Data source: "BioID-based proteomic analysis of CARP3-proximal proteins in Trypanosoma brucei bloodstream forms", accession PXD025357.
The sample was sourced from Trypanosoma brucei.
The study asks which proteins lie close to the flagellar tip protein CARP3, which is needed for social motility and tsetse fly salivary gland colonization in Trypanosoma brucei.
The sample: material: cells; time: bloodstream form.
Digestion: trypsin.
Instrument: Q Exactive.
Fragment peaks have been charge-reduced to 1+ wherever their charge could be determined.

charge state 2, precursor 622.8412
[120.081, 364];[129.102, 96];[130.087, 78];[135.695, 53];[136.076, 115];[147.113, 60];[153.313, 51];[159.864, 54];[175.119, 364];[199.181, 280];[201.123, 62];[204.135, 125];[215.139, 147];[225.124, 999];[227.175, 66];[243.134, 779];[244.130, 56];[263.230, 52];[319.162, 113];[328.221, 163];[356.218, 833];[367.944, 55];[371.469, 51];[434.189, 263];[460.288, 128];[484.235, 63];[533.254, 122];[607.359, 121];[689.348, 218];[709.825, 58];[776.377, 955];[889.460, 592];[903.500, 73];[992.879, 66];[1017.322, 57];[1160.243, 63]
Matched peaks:
147.11: y_1+ +K
204.14: y_2+ +G
319.16: y_3+ +D
434.19: y_4+ +D
533.25: y_5+ +V
689.35: y_7+ +GV
776.38: y_8+ +S
889.46: y_9+ +L
243.13: b_2+ +[Acetyl]-SL
356.22: b_3+ +L
129.10: y_1-H2O+
130.09: y_1-NH3+
225.12: b_2-H2O+
215.14: a_2+
328.22: a_3+
199.18: int. LL-CO
201.12: int. LS
227.18: int. LL
244.13: int. SGV
Matches:
#1 [Acetyl]-SLLLSGVVDDGK (firm)
Modifications: acetylation on the N-terminus | Molecular formula: C54H93N13O20 | Theoretical neutral mass: 1243.6660 Da | Mass error: +1.5 ppm | Bond coverage: 9 of 11 | Precursor neutral mass: 1243.668 Da | Stretches of unproven order: S1-L2, G6-V7